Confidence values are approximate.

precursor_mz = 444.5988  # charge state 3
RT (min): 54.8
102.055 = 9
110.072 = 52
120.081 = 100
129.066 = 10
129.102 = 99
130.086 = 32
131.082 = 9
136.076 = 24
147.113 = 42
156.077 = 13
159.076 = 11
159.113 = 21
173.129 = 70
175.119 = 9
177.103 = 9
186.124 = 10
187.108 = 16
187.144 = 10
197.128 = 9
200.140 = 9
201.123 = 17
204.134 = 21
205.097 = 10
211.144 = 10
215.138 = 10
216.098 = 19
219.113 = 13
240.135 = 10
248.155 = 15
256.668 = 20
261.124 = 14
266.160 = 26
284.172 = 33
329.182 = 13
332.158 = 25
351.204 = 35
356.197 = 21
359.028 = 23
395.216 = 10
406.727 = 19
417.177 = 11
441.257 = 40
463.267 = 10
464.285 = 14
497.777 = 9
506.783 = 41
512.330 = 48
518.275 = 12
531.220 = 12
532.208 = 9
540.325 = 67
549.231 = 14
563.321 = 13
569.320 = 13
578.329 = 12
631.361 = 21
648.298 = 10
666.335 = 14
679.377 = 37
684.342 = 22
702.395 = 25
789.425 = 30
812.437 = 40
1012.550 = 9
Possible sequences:
* GRLNVLTNIFGK (secure)
PTMs: none; Calculated monoisotopic mass: 1330.7721 Da; Matched intensity: 40%; Backbone bonds with an ion: 8 of 11
Interpreted peaks: 147.113 y1, 204.134 y2, 351.204 y3, 464.285 y4, 578.329 y5, 679.377 y6, 441.257 b4, 540.325 b5, 129.102 y1-H2O, 130.086 y1-NH3, 186.124 y2-H2O, 187.108 y2-NH3, 512.330 a5, 329.182 int. LTN, 120.081 imm. F
Probable co-eluting peptide: FGTENVISIKDWVHK [z=4] - 205.097 b2, 284.172 y2, 549.231 b5, 569.320 y4, 648.298 b6, 684.342 y5, 812.437 y6

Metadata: The biological material was derived from Maribacter sp. MAR_2009_72. Conditions of this sample: strain: MAR_2009_72 (DSM 29384); material: cells; medium: HaHa_100V with 0.3 g/L casamino acids; treatment: galactose; dose: 2 g/L; time: harvest at OD600 0.25. Proteolysis was carried out with trypsin. MS2 spectra: HCD, acquired on Q Exactive HF.